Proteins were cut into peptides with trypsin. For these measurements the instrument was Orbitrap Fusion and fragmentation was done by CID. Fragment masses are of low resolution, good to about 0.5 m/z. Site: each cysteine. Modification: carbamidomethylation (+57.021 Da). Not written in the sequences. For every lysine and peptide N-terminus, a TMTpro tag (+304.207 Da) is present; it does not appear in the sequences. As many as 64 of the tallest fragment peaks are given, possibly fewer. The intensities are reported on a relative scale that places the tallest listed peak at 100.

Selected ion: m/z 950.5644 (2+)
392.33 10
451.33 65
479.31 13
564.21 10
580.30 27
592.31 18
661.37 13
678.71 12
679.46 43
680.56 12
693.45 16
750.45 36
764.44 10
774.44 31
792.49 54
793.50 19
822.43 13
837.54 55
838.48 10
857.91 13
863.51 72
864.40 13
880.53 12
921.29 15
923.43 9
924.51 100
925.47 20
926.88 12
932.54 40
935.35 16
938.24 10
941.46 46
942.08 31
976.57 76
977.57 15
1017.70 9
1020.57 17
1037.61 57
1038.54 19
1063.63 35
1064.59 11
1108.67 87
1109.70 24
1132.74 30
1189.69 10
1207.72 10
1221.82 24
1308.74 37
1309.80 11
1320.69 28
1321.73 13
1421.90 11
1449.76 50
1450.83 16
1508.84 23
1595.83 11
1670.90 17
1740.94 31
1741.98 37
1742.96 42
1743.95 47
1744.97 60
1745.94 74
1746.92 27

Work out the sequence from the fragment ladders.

A precursor at m/z 950.5644 with charge 2+ means a neutral mass of 1899.114 Da.

y series, C-terminal end first, starting from the mass of water plus a proton (19.018):
y1 451.33: +432.31 = K(+304.21)
y2 580.30: +128.97 = E
y3 693.45: +113.15 = L/I
y4 750.45: +57.00 = G
y5 837.54: +87.09 = S
y6 924.51: +86.97 = S
y7 1037.61: +113.10 = L/I
y8 1108.67: +71.06 = A
y9 1221.82: +113.15 = L/I
y10 1308.74: +86.92 = S
y11 1421.90: +113.16 = L/I
y12 1508.84: +86.94 = S
Step from the final y ion to the whole peptide (MH+): 391.28 = S with the terminal +304.21

For the b series, read from the N-terminus and start from a proton (1.007):
b1 392.33: +391.32 = S with the terminal +304.21
b2 479.31: +86.98 = S
b3 592.31: +113.00 = L/I
b4 679.46: +87.15 = S
b5 792.49: +113.03 = L/I
b6 863.51: +71.02 = A
b7 976.57: +113.06 = L/I
b8 1063.63: +87.06 = S
b10 1207.72: +144.09 = a gap that fits G + S (order open)
b11 1320.69: +112.97 = L/I
b12 1449.76: +129.07 = E
From the end of the b ladder to the whole peptide (MH+, less water): 432.35 = K(+304.21)

SSLSIALSSGLEK is the matched peptide, and its calculated mass is 1899.117 Da. The mass differences alone cannot distinguish L from I.

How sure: 99%
Identified fragments: b1 (392.33), y1 (451.33), b2 (479.31), a3 (564.21), y2 (580.30), b3 (592.31), b4-H2O (661.37), b4 (679.46), b4 13C (680.56), y3 (693.45), y4 (750.45), a5 (764.44), b5-H2O (774.44), b5 (792.49), b5 13C (793.50), y5 (837.54), y5 13C (838.48), b6 (863.51), b6 13C (864.40), y6 (924.51), y6 13C (925.47), precursor-H2O^2 (941.46), b7 (976.57), b7 13C (977.57), y7-NH3 (1020.57), y7 (1037.61), y7 13C (1038.54), b8 (1063.63), b8 13C (1064.59), y8 (1108.67), y8 13C (1109.70), b10-H2O (1189.69), b10 (1207.72), y9 (1221.82), y10 (1308.74), y10 13C (1309.80), b11 (1320.69), b11 13C (1321.73), y11 (1421.90), b12 (1449.76), b12 13C (1450.83), y12 (1508.84)